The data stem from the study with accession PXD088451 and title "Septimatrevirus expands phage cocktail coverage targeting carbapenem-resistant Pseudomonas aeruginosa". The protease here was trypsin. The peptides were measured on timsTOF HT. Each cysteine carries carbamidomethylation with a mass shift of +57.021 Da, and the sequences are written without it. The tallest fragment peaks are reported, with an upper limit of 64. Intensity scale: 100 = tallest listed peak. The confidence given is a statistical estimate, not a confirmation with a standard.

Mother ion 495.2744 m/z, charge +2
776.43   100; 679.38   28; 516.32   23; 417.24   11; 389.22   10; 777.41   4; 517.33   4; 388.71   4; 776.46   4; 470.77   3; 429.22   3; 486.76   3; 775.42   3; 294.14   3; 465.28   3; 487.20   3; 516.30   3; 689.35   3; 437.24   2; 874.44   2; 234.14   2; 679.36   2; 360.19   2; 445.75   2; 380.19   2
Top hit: VNPYVIER
Match confidence: almost certain
Molecular formula: C45H72N12O13 | Precursor mass error: +0.1 ppm | Bond coverage: 5 of 7 | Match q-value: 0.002 | Order not fixed by the main ion series: I6-R8
Peak annotations:
| m/z | ion |
|---|---|
| 417.24 | y3 |
| 516.32 | y4 |
| 679.38 | y5 |
| 776.43 | y6 |
| 445.75 | y7^2+ |
| 294.14 | b3-NH3 |
| 486.76 | parent-NH3^2+ |
| 360.19 | internal-PYV |